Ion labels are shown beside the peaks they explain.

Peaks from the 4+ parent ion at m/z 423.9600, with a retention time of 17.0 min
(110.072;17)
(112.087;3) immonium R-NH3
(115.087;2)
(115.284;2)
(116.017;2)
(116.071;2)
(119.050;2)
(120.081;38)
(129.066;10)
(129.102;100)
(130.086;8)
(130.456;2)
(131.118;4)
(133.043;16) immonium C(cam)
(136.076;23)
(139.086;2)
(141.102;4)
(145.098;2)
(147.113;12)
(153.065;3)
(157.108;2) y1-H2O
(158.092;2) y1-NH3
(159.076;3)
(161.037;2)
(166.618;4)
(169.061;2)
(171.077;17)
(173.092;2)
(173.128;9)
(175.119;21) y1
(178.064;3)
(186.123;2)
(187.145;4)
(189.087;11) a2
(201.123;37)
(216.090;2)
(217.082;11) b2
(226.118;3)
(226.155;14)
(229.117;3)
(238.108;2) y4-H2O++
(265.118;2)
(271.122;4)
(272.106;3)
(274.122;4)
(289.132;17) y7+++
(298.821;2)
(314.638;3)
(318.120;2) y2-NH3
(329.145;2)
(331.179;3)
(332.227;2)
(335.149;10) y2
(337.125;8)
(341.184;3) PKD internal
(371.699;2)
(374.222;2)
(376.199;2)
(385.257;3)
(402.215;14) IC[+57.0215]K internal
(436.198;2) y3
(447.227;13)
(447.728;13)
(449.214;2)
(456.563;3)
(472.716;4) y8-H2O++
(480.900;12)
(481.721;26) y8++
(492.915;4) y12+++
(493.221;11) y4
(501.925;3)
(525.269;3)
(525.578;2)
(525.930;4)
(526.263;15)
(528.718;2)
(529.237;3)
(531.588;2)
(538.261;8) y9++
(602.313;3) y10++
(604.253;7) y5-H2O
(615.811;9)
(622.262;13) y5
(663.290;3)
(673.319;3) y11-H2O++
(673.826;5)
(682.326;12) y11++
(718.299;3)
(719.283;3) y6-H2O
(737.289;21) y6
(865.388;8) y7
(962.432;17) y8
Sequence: TDIC[+57.0215]KLPKDEGTC[+57.0215]R
Confidence: very likely
PTMs: carbamidomethylation on C4 and carbamidomethylation on C13 | Intensity explained: 35% | Taxon: Homo sapiens

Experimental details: The biological material was derived from Homo sapiens. Sample details: material: urine; clinical group: healthy; extract: protein fraction (ultrafiltration retentate, digested); fraction: fraction 7-9; method: LC-MS/MS, Q Exactive. Acquired with HCD fragmentation.